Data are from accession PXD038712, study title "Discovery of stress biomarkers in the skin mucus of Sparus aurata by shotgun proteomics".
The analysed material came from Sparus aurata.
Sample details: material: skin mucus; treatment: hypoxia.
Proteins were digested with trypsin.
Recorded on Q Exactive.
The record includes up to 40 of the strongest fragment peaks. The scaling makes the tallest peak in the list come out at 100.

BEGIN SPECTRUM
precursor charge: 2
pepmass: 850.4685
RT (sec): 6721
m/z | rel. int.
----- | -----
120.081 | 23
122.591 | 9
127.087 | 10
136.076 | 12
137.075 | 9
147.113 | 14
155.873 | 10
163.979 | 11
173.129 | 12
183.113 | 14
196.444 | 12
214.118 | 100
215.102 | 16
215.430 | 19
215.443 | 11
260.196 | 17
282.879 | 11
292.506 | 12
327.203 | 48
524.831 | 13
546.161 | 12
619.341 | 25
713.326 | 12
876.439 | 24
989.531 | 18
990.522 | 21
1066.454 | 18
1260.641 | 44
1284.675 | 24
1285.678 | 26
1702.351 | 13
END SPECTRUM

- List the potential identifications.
  VNIIGDVIEQGSTNLK (99%)

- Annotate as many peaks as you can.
  147.113 [y1], 214.118 [b2], 215.102 [internal DV], 260.196 [y2], 327.203 [b3], 619.341 [y6], 876.439 [y8], 989.531 [y9], 1260.641 [y12]